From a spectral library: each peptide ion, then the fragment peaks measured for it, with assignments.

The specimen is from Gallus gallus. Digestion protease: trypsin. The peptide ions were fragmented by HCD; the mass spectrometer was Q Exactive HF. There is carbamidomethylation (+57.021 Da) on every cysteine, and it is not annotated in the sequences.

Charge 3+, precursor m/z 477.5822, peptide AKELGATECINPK
```text
> m/z: 120.081 Int.: 0.147
> m/z: 126.055 Int.: 0.051
> m/z: 129.066 Int.: 0.106 [internal-GA]
> m/z: 129.102 Int.: 1.000 [y_1-H2O]
> m/z: 130.050 Int.: 0.044
> m/z: 130.086 Int.: 0.121 [y_1-NH3]
> m/z: 133.043 Int.: 0.224 [immonium C(cam)]
> m/z: 136.076 Int.: 0.255
> m/z: 143.118 Int.: 0.073 [internal-LG-CO]
> m/z: 145.097 Int.: 0.173 [internal-AT-CO]
> m/z: 147.113 Int.: 0.283 [y_1]
> m/z: 155.081 Int.: 0.047 [internal-AT-H2O]
> m/z: 155.118 Int.: 0.043
> m/z: 171.113 Int.: 0.052 [internal-LG]
> m/z: 173.092 Int.: 0.090 [internal-AT]
> m/z: 173.129 Int.: 0.048
> m/z: 175.119 Int.: 0.146
> m/z: 183.113 Int.: 0.058 [b_2-NH3]
> m/z: 185.092 Int.: 0.043
> m/z: 197.129 Int.: 0.064
> m/z: 200.139 Int.: 0.133 [b_2]
> m/z: 201.123 Int.: 0.044
> m/z: 203.103 Int.: 0.107 [internal-TE-CO]
> m/z: 212.103 Int.: 0.069 [internal-NP]
> m/z: 213.086 Int.: 0.046 [internal-TE-H2O]
> m/z: 215.139 Int.: 0.115
> m/z: 226.155 Int.: 0.117 [y_2-H2O]
> m/z: 228.135 Int.: 0.048 [internal-IN]
> m/z: 231.097 Int.: 0.073 [internal-TE]
> m/z: 234.122 Int.: 0.051
> m/z: 240.133 Int.: 0.056
> m/z: 244.166 Int.: 0.719 [y_2]
> m/z: 246.127 Int.: 0.099 [internal-CI-CO]
> m/z: 251.150 Int.: 0.067
> m/z: 272.070 Int.: 0.070 [internal-EC-H2O]
> m/z: 274.123 Int.: 0.066 [internal-CI]
> m/z: 290.081 Int.: 0.043 [internal-EC]
> m/z: 311.172 Int.: 0.049 [b_3-H2O]
> m/z: 313.187 Int.: 0.053
> m/z: 329.183 Int.: 0.068 [b_3]
> m/z: 341.184 Int.: 0.126 [y_3-NH3]
> m/z: 358.209 Int.: 0.313 [y_3]
> m/z: 364.164 Int.: 0.047
> m/z: 388.165 Int.: 0.095 [internal-CIN]
> m/z: 442.275 Int.: 0.055
> m/z: 456.248 Int.: 0.044
> m/z: 457.246 Int.: 0.048
> m/z: 471.293 Int.: 0.241 [y_4]
> m/z: 499.287 Int.: 0.140 [b_5]
> m/z: 527.284 Int.: 0.063
> m/z: 539.303 Int.: 0.057
> m/z: 570.325 Int.: 0.159 [b_6]
> m/z: 631.323 Int.: 0.584 [y_5]
> m/z: 653.362 Int.: 0.085 [b_7-H2O]
> m/z: 655.282 Int.: 0.070
> m/z: 671.373 Int.: 0.125 [b_7]
> m/z: 693.337 Int.: 0.061
> m/z: 742.358 Int.: 0.104 [y_6-H2O]
> m/z: 760.366 Int.: 0.259 [y_6]
> m/z: 766.316 Int.: 0.055
> m/z: 780.401 Int.: 0.083
> m/z: 783.396 Int.: 0.062 [b_8-NH3]
> m/z: 861.413 Int.: 0.057 [y_7]
> m/z: 971.462 Int.: 0.051 [y_9-H2O]
```
How sure: secure, 99%

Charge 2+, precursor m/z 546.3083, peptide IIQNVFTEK
```text
> m/z: 120.081 Int.: 0.384 [immonium F]
> m/z: 127.086 Int.: 0.034
> m/z: 129.066 Int.: 0.052
> m/z: 129.102 Int.: 0.344 [y_1-H2O]
> m/z: 130.065 Int.: 0.069
> m/z: 130.086 Int.: 0.147 [y_1-NH3]
> m/z: 131.118 Int.: 0.046
> m/z: 136.076 Int.: 0.227
> m/z: 143.118 Int.: 0.061
> m/z: 147.113 Int.: 0.277 [y_1]
> m/z: 157.134 Int.: 0.040
> m/z: 159.092 Int.: 0.385
> m/z: 170.060 Int.: 0.039
> m/z: 171.113 Int.: 0.064
> m/z: 173.129 Int.: 0.051
> m/z: 175.090 Int.: 0.081
> m/z: 175.119 Int.: 0.119
> m/z: 185.129 Int.: 0.035
> m/z: 185.165 Int.: 0.036
> m/z: 186.123 Int.: 0.048 [internal-NV-CO]
> m/z: 187.087 Int.: 0.048
> m/z: 199.181 Int.: 1.000 [a_2]
> m/z: 201.124 Int.: 0.059
> m/z: 203.084 Int.: 0.045
> m/z: 214.119 Int.: 0.051 [internal-NV]
> m/z: 215.139 Int.: 0.052
> m/z: 225.101 Int.: 0.032
> m/z: 226.082 Int.: 0.037
> m/z: 227.176 Int.: 0.161 [b_2]
> m/z: 233.165 Int.: 0.046
> m/z: 234.123 Int.: 0.049
> m/z: 242.150 Int.: 0.073 [internal-IQ]
> m/z: 243.108 Int.: 0.101 [internal-QN]
> m/z: 249.124 Int.: 0.043 [internal-FT]
> m/z: 258.145 Int.: 0.066 [y_2-H2O]
> m/z: 276.156 Int.: 0.062 [y_2]
> m/z: 285.087 Int.: 0.041
> m/z: 297.157 Int.: 0.050
> m/z: 302.113 Int.: 0.038
> m/z: 325.150 Int.: 0.077
> m/z: 342.178 Int.: 0.107 [internal-QNV]
> m/z: 361.187 Int.: 0.034 [internal-NVF]
> m/z: 377.203 Int.: 0.197 [y_3]
> m/z: 434.220 Int.: 0.053
> m/z: 472.222 Int.: 0.034
> m/z: 506.261 Int.: 0.037 [y_4-H2O]
> m/z: 524.272 Int.: 0.224 [y_4]
> m/z: 533.290 Int.: 0.052
> m/z: 555.253 Int.: 0.039
> m/z: 573.267 Int.: 0.035
> m/z: 584.359 Int.: 0.038
> m/z: 604.326 Int.: 0.036
> m/z: 623.341 Int.: 0.077 [y_5]
> m/z: 661.343 Int.: 0.129
> m/z: 719.372 Int.: 0.032 [y_6-H2O]
> m/z: 720.367 Int.: 0.037
> m/z: 737.384 Int.: 0.187 [y_6]
> m/z: 776.370 Int.: 0.075
> m/z: 778.372 Int.: 0.037
> m/z: 829.433 Int.: 0.034
> m/z: 847.432 Int.: 0.083 [y_7-H2O]
> m/z: 848.418 Int.: 0.216 [y_7-NH3]
> m/z: 865.442 Int.: 0.243 [y_7]
> m/z: 978.524 Int.: 0.079 [y_8]
```
How sure: secure, 99%

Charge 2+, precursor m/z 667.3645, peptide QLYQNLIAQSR
```text
> m/z: 120.081 Int.: 0.101
> m/z: 129.102 Int.: 0.390
> m/z: 130.087 Int.: 0.041
> m/z: 136.076 Int.: 1.000 [immonium Y]
> m/z: 140.089 Int.: 0.073
> m/z: 144.103 Int.: 0.043
> m/z: 147.045 Int.: 0.031
> m/z: 147.112 Int.: 0.079
> m/z: 175.119 Int.: 0.055 [y_1]
> m/z: 180.102 Int.: 0.031
> m/z: 181.133 Int.: 0.030
> m/z: 183.149 Int.: 0.384
> m/z: 183.169 Int.: 0.023
> m/z: 187.107 Int.: 0.058
> m/z: 192.084 Int.: 0.031
> m/z: 196.144 Int.: 0.029
> m/z: 197.129 Int.: 0.044
> m/z: 204.134 Int.: 0.029
> m/z: 211.144 Int.: 0.640
> m/z: 214.155 Int.: 0.069 [a_2]
> m/z: 215.103 Int.: 0.039
> m/z: 217.133 Int.: 0.166
> m/z: 228.645 Int.: 0.046
> m/z: 235.098 Int.: 0.052
> m/z: 236.102 Int.: 0.114
> m/z: 245.128 Int.: 0.120 [y_2-NH3]
> m/z: 252.126 Int.: 0.052
> m/z: 253.129 Int.: 0.094
> m/z: 264.096 Int.: 0.082
> m/z: 265.100 Int.: 0.099
> m/z: 275.173 Int.: 0.034
> m/z: 276.170 Int.: 0.063
> m/z: 278.115 Int.: 0.077
> m/z: 280.120 Int.: 0.093
> m/z: 281.124 Int.: 0.458
> m/z: 282.127 Int.: 0.626
> m/z: 286.141 Int.: 0.086
> m/z: 287.144 Int.: 0.108
> m/z: 295.165 Int.: 0.119
> m/z: 302.151 Int.: 0.031
> m/z: 328.188 Int.: 0.045
> m/z: 350.192 Int.: 0.030
> m/z: 358.211 Int.: 0.047
> m/z: 392.218 Int.: 0.701
> m/z: 431.193 Int.: 0.048
> m/z: 458.314 Int.: 0.030
> m/z: 461.244 Int.: 0.043 [y_4]
> m/z: 539.286 Int.: 0.115
> m/z: 574.327 Int.: 0.023 [y_5]
> m/z: 643.322 Int.: 0.043
> m/z: 694.353 Int.: 0.037
> m/z: 695.362 Int.: 0.050
> m/z: 697.362 Int.: 0.040
> m/z: 801.453 Int.: 0.036 [y_7]
> m/z: 842.436 Int.: 0.047
> m/z: 843.422 Int.: 0.051
> m/z: 844.437 Int.: 0.027
> m/z: 929.516 Int.: 0.030 [y_8]
> m/z: 934.459 Int.: 0.058
> m/z: 937.477 Int.: 0.070
> m/z: 938.482 Int.: 0.076
> m/z: 939.480 Int.: 0.183
> m/z: 940.483 Int.: 0.232
> m/z: 1092.582 Int.: 0.043 [y_9]
```
How sure: secure, 99%